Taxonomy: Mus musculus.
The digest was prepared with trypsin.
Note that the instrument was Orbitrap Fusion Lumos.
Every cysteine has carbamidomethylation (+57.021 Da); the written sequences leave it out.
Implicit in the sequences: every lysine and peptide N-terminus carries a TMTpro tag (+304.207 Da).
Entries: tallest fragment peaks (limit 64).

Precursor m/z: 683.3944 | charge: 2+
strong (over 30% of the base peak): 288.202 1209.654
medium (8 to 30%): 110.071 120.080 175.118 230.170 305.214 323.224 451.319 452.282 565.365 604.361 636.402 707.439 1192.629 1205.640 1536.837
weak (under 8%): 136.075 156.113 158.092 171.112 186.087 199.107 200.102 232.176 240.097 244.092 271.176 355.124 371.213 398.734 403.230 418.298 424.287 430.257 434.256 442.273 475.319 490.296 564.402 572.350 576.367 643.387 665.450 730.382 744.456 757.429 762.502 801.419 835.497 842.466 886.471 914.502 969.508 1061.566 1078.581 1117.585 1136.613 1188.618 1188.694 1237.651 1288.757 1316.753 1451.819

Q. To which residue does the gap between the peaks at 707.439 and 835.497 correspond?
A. gap=128.058; residue=glutamine (Q); residue mass=128.059

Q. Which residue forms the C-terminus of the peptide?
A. The residue is arginine (R).

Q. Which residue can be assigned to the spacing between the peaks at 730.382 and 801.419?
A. Taking the difference yields 71.037, in agreement with alanine (A), residue mass 71.037.

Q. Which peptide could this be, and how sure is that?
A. FLAAQQDLR
Estimated probability: 99%
Other candidates: none in contention

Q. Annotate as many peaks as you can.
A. 175.118 y1; 288.202 y2; 403.230 y3; 730.382 y6; 801.419 y7; 914.502 y8; 452.282 b1; 565.365 b2; 636.402 b3; 707.439 b4; 835.497 b5; 1078.581 b7; 158.092 y1-NH3; 271.176 y2-NH3; 424.287 a1; 120.080 immonium F; 305.214 whole tag

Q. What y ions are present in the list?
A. y1, y2, y3, y6, y7 and y8.

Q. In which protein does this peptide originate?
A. Cd155 (Pvr, Q91WP1), residues 96 to 104.

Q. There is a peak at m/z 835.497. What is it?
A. The peak at m/z 835.497 is b5: the first 5 residues (FLAAQ), charge 1+.

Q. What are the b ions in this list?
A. b1, b2, b3, b4, b5 and b7.